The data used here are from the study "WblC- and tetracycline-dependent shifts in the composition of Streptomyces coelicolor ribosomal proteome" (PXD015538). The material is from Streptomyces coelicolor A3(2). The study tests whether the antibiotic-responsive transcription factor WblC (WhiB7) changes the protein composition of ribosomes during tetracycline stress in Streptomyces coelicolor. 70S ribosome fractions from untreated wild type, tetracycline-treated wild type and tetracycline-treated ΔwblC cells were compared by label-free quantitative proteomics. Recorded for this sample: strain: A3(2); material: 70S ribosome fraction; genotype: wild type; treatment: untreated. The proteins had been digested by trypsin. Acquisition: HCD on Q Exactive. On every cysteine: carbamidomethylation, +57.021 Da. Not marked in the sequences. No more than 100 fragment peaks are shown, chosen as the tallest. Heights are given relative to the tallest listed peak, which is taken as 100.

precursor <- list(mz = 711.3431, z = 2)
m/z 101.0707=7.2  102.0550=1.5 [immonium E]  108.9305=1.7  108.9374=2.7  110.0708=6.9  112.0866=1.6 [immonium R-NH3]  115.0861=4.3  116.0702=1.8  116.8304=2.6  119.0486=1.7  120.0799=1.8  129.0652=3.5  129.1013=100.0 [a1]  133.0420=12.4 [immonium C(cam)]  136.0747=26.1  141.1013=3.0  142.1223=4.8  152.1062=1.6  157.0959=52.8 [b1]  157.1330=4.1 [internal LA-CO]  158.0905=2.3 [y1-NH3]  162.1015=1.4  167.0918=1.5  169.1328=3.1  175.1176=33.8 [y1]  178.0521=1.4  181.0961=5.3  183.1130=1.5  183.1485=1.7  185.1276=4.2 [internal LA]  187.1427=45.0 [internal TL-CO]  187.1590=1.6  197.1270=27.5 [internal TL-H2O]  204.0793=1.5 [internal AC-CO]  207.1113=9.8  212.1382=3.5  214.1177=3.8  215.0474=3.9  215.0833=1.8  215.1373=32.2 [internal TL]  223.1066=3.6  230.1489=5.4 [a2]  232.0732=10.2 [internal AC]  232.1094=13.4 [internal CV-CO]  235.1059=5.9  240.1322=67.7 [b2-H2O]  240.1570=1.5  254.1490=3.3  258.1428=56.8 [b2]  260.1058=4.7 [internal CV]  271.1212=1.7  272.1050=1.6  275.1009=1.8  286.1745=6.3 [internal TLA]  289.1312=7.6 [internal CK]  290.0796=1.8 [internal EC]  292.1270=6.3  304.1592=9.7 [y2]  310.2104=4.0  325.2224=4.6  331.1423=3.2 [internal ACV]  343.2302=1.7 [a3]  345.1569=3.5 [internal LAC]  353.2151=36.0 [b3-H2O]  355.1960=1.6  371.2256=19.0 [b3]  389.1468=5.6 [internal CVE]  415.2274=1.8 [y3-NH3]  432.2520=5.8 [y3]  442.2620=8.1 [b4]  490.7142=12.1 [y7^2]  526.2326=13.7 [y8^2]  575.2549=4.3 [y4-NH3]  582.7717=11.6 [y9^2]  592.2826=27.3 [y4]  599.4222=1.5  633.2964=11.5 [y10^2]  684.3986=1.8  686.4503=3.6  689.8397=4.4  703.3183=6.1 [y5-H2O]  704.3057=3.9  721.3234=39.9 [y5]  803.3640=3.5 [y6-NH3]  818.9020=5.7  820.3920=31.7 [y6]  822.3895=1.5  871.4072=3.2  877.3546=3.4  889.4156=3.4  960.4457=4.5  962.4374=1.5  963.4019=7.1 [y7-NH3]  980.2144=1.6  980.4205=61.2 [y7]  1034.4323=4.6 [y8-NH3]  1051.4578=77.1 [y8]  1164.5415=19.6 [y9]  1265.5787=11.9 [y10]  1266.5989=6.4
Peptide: [Carbamyl]-ITLACVECKER 90%
Mods: carbamylation on the N-terminus
Formula: C57H100N18O20S2
Theoretical neutral mass: 1420.6803 Da
Mass error: -6.1 ppm
Share of listed intensity explained: 83%
Bonds covered: 10 of 10
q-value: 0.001
Protein's organism: Streptomyces coelicolor
Neutral mass: 1420.672 Da